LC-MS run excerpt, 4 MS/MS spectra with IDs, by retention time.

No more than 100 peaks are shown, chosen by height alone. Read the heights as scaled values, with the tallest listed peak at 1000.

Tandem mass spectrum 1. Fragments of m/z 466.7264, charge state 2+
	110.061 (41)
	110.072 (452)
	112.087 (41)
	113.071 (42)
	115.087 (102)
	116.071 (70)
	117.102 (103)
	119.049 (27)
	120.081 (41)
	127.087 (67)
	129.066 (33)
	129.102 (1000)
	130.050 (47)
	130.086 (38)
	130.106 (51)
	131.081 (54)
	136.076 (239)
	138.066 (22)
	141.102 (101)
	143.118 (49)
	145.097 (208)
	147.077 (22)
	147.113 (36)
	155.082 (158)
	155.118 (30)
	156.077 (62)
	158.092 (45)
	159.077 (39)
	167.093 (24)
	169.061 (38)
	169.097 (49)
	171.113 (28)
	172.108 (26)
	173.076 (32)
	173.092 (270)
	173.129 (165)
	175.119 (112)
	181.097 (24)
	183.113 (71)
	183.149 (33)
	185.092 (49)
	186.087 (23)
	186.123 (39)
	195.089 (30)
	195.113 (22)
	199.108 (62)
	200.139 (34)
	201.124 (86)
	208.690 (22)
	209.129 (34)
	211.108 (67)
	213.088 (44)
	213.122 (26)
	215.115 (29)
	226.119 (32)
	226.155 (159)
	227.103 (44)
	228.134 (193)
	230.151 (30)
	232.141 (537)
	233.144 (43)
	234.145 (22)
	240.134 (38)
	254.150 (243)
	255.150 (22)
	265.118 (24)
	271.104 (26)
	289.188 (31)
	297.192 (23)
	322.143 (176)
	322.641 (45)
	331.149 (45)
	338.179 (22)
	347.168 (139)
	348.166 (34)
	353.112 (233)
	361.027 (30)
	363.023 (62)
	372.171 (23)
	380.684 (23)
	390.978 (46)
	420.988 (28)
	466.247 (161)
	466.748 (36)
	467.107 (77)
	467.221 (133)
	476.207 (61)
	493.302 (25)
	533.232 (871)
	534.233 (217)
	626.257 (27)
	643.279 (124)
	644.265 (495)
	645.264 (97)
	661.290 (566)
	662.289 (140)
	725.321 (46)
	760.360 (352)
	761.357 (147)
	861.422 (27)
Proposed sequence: ATVQGEDGR
Estimated confidence: 99%
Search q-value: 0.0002
Fragment assignments: 533.232: y5, 661.290: y6, 232.141: y2, 644.265: y6-NH3, 760.360: y7, 173.092: b2, 254.150: b3-H2O, 534.233: y5 isotope, 145.097: a2, 228.134: internal VQ, 322.143: y6-H2O^2, 173.129: internal TV-CO, 155.082: b2-H2O, 761.357: y7 isotope, 662.289: y6 isotope, 347.168: y3, 643.279: y6-H2O, 175.119: y1, 645.264: y6-NH3 isotope, 201.124: internal TV, 183.113: internal TV-H2O, 476.207: y4, 322.641: y6-H2O^2 isotope, 331.149: y6^2, 158.092: y1-NH3, 233.144: y2 isotope, 112.087: imm. R-NH3, 200.139: internal VQ-CO, 215.115: y2-NH3, 380.684: y7^2, 372.171: y7-NH3^2, 186.087: internal QG

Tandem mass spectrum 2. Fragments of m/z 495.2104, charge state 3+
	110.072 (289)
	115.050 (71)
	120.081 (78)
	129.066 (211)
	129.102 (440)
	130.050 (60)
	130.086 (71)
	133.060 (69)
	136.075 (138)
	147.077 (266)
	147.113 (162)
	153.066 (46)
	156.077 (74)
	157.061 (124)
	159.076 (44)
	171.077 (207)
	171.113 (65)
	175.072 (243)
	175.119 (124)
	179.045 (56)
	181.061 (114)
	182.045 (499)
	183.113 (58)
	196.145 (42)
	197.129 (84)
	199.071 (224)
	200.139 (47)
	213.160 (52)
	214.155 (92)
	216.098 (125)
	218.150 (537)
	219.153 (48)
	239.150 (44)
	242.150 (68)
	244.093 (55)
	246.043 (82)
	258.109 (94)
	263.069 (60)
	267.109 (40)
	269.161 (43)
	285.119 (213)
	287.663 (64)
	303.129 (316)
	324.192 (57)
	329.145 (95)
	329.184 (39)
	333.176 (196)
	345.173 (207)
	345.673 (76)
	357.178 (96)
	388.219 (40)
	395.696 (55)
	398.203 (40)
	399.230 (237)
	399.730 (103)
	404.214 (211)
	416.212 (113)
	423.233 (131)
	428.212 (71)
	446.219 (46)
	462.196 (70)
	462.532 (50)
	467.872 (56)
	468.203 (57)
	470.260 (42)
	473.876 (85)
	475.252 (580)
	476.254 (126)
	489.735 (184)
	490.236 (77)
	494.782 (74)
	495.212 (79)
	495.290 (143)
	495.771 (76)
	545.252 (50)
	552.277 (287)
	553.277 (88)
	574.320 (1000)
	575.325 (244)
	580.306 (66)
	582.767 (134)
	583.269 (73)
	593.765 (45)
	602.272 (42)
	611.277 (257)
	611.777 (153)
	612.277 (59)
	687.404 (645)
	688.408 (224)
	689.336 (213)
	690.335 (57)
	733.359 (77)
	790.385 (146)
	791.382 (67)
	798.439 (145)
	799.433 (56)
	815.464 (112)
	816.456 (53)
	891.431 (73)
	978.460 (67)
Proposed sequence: DM[Oxidation]GGESTTHEFTR
Estimated confidence: 99%
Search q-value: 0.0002
Species: Verticillium dahliae
Fragment assignments: 110.072: imm. H, 552.277: y4, 611.277: y11^2, 199.071: b2-CH4SO, 689.336: y5, 345.173: y5^2, 489.735: y8^2, 611.777: y11^2 isotope, 790.385: y6, 582.767: y10^2, 423.233: y3, 175.119: y1, 553.277: y4 isotope, 473.876: precursor-CH4SO^3, 495.212: precursor^3, 120.081: imm. F, 490.236: y8^2 isotope, 345.673: y5^2 isotope, 891.431: y7, 583.269: y10^2 isotope, 791.382: y6 isotope, 978.460: y8, 263.069: b2, 612.277: y11^2 2nd isotope, 690.335: y5 isotope, 395.696: y6^2, 545.252: y9-H2O^2, 446.219: y7^2, 602.272: y11-H2O^2

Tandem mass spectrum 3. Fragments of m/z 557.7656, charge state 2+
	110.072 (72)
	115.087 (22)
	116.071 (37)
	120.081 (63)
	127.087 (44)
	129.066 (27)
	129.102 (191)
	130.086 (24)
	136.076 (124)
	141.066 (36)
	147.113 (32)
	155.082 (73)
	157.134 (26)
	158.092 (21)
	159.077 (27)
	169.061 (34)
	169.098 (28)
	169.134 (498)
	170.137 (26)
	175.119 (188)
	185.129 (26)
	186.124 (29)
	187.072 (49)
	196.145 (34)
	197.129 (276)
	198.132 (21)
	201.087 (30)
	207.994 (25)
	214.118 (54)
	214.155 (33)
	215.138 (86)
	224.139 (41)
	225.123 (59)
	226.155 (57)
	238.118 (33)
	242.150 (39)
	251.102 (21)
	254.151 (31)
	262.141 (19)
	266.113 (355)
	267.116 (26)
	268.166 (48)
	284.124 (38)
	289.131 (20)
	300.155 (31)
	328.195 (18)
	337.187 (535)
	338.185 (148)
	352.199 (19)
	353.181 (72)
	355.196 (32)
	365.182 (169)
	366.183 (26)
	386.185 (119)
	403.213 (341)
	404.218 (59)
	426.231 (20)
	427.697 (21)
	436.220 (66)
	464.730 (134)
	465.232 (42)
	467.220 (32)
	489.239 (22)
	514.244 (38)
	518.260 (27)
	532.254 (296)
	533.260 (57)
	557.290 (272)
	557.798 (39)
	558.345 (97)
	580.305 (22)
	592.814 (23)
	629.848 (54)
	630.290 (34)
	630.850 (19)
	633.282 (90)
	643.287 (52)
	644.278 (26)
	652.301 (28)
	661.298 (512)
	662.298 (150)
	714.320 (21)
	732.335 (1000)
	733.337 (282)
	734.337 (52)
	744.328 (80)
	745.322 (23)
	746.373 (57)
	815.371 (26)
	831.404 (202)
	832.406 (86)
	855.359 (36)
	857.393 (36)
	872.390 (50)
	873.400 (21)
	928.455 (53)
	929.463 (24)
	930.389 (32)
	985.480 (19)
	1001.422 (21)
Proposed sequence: EGPVAEEPMR
Estimated confidence: 99%
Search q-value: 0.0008
Species: Verticillium dahliae
Fragment assignments: 732.335: y6, 661.298: y5, 169.134: internal PV-CO, 266.113: b3-H2O, 403.213: y3, 532.254: y4, 733.337: y6 isotope, 197.129: internal PV, 831.404: y7, 175.119: y1, 365.182: b4-H2O, 662.298: y5 isotope, 464.730: y8^2, 386.185: y3-NH3, 832.406: y7 isotope, 155.082: internal GP, 436.220: b5-H2O, 404.218: y3 isotope, 533.260: y4 isotope, 928.455: y8, 643.287: y5-H2O, 734.337: y6 2nd isotope, 187.072: b2, 268.166: internal PVA, 127.087: internal GP-CO, 465.232: y8^2 isotope, 514.244: y4-H2O, 284.124: b3, 169.061: b2-H2O, 300.155: internal VAE, 254.151: internal GPV, 201.087: internal AE, 159.077: a2, 170.137: internal PV-CO isotope, 267.116: b3-H2O isotope, 366.183: b4-H2O isotope, 929.463: y8 isotope, 198.132: internal PV isotope, 158.092: y1-NH3, 714.320: y6-H2O, 289.131: y2-NH3, 985.480: y9

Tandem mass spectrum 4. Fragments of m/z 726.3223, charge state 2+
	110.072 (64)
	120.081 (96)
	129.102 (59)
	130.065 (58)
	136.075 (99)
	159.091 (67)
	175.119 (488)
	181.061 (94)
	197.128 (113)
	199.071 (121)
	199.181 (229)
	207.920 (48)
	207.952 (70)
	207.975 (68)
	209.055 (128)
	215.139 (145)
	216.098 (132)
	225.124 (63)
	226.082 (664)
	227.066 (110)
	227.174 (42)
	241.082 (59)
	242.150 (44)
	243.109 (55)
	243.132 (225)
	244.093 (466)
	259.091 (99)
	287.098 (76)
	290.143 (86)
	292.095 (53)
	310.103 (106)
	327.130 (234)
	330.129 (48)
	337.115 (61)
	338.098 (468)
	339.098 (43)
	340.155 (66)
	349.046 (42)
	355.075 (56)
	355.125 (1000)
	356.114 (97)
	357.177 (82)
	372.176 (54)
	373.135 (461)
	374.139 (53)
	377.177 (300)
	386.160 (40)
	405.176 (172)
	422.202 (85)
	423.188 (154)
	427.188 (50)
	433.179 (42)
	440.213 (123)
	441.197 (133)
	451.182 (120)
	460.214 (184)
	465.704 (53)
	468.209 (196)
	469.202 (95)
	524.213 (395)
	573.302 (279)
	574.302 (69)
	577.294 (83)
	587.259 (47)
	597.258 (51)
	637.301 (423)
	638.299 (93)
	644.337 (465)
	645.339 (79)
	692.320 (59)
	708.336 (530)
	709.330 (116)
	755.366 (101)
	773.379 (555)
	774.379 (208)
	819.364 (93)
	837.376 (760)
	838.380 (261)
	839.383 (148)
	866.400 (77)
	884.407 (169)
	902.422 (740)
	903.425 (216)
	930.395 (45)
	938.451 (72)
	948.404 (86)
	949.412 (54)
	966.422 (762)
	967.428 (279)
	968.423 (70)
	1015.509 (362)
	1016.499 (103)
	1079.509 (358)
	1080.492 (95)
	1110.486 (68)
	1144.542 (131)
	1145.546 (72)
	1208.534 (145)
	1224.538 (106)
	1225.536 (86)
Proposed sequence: ENELEEALM[Oxidation]SDR
Estimated confidence: 99%
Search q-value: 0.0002
Fragment assignments: 355.125: b3-H2O, 966.422: y8, 837.376: y7, 902.422: y8-CH4SO, 226.082: b2-H2O, 773.379: y7-CH4SO, 708.336: y6, 175.119: y1, 244.093: b2, 644.337: y6-CH4SO, 373.135: b3, 637.301: y5, 524.213: y4, 1015.509: y9-CH4SO, 1079.509: y9, 377.177: y3, 573.302: y5-CH4SO, 967.428: y8 isotope, 838.380: y7 isotope, 243.132: internal EL, 903.425: y8-CH4SO isotope, 774.379: y7-CH4SO isotope, 468.209: b4-H2O, 460.214: y4-CH4SO, 839.383: y7 2nd isotope, 215.139: internal EL-CO, 1208.534: y10, 216.098: a2, 1144.542: y10-CH4SO, 227.066: b2-NH3, 259.091: internal EE, 356.114: b3-NH3, 638.299: y5 isotope, 819.364: y7-H2O, 290.143: y2, 948.404: y8-H2O, 357.177: internal NEL, 645.339: y6-CH4SO isotope, 1145.546: y10-CH4SO isotope, 968.423: y8 2nd isotope, 574.302: y5-CH4SO isotope, 225.124: internal EL-H2O, 241.082: internal EE-H2O, 949.412: y8-H2O isotope, 372.176: internal ELE, 374.139: b3 isotope, 597.258: b5-H2O, 330.129: internal EEA

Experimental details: Proteins were digested with trypsin. Acquisition details: instrument Q Exactive, fragmentation HCD.